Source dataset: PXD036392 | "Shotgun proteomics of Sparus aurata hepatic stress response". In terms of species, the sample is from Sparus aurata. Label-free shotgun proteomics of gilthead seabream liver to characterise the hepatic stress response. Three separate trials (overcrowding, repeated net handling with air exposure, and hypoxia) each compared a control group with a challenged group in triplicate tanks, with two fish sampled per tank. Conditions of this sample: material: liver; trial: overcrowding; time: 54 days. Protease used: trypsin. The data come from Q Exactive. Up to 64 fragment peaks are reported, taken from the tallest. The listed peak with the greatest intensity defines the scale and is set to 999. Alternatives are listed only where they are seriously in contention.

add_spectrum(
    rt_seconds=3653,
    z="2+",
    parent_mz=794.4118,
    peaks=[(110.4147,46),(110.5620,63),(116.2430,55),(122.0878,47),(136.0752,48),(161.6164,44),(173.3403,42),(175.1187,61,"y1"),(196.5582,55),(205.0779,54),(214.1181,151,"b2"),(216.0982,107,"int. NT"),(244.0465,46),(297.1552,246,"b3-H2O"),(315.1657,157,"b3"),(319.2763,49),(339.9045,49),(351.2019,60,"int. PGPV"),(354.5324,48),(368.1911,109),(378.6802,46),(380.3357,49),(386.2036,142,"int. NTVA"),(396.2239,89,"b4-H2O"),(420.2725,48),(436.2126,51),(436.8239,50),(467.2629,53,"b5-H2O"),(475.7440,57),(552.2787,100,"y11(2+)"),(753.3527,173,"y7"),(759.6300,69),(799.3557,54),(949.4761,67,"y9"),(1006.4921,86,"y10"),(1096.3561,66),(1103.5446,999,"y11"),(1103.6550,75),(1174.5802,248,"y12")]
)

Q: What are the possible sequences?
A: VNTVAPGPVSGTEGFR
Posterior probability: 0.99

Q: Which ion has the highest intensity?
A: The ion at m/z 1103.5446 is y11, corresponding to the last 11 residues (PGPVSGTEGFR), charge 1+.